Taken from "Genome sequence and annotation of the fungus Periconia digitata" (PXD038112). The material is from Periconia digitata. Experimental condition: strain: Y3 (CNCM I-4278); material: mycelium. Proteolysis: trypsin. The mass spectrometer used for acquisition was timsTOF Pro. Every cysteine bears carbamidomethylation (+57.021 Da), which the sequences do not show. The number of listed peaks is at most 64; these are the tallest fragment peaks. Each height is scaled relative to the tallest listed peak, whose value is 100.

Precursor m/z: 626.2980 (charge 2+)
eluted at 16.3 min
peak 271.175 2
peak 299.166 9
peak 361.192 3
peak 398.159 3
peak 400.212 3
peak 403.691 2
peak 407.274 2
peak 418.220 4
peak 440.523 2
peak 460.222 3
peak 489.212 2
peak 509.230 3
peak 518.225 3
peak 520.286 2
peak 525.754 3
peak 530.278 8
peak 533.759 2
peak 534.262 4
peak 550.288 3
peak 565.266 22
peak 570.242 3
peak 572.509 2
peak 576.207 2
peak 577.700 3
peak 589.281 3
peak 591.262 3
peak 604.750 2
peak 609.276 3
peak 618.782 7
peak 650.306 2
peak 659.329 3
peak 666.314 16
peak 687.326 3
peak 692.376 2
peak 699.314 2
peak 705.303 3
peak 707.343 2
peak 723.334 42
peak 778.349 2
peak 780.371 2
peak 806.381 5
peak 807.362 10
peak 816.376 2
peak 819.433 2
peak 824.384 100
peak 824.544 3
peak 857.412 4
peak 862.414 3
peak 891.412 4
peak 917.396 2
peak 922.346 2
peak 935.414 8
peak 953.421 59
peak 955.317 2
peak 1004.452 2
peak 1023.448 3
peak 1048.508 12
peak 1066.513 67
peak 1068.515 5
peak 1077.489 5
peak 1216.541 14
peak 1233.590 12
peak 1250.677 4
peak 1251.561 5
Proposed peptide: GQLETGTFGEGR (prob. 99%)
Modifications: none
Elemental formula: C52H82N16O20
Theoretical neutral mass: 1250.5891 Da
Error: -6.1 ppm
Matched intensity: 71%
Cleavages seen: 8 of 11
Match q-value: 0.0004
Taxon: Periconia digitata
Cleavage: one end was not made by the enzyme
Order not fixed by the main ion series: G1-Q2, F8-G9, E10-G11
Explained peaks:
- 565.266: y5
- 666.314: y6
- 723.334: y7
- 824.384: y8
- 953.421: y9
- 1066.513: y10
- 533.759: y10^2
- 299.166: b3
- 687.326: b7
- 891.412: b9
- 1077.489: b11
- 806.381: y8-18
- 807.362: y8-17
- 403.691: y8-18^2
- 935.414: y9-18
- 1048.508: y10-18
- 589.281: y11-17^2
- 816.376: b8-18
- 271.175: a3
- 659.329: a7